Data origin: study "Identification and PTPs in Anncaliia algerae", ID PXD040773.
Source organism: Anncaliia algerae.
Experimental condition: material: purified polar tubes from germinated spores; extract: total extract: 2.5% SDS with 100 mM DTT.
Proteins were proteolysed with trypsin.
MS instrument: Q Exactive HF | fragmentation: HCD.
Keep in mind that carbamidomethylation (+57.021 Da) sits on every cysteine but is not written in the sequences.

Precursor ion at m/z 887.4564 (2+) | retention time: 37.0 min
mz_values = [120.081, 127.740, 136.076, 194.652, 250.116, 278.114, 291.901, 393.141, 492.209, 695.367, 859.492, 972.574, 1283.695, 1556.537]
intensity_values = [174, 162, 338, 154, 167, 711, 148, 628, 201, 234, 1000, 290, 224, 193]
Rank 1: NYDVYFIPTGGSISLK
P(correct): 90%
Formula: C83H124N18O25
Error: -0.1 ppm
Protein match: DNA replication licensing factor MCM7 (MCM7, A0A059EYT0)
Position in protein: 132-147
Neutral mass: 1772.898 Da
Stretches of unproven order: N1-Y2, Y5-F6, P8-K16
Annotation:
- y9, 859.492
- b2, 278.114
- b3, 393.141
- imm Y, 136.076
- y10, 972.574
- b4, 492.209
- imm F, 120.081